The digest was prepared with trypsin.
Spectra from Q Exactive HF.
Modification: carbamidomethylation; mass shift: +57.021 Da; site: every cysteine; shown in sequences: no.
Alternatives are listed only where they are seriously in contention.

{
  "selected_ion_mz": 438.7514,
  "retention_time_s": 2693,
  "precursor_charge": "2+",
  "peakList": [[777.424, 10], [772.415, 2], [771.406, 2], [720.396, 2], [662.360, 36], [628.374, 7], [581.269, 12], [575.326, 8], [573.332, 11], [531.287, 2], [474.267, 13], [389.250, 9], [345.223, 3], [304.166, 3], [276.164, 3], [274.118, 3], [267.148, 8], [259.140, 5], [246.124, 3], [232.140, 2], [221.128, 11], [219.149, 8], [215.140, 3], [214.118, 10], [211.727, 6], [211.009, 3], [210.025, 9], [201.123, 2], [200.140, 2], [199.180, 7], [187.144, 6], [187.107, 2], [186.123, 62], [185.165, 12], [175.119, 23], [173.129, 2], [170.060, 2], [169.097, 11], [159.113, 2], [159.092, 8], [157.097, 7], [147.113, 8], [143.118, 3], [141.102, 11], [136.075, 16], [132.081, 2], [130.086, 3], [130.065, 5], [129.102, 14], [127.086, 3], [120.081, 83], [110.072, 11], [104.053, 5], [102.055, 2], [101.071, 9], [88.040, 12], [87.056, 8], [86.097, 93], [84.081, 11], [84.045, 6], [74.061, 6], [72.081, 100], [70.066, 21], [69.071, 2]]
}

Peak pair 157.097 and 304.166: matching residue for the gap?
Here the gap is 147.069, a match for phenylalanine (F) with its residue mass of 147.068.

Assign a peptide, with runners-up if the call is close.
VGFVVAER
Estimated confidence: 99%

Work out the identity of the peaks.
72.081,imm. V
120.081,imm. F
175.119,y1
129.102,a2
474.267,y4
573.332,b6
777.424,y7
157.097,b2
84.045,imm. E-18
304.166,b3
720.396,y6
102.055,imm. E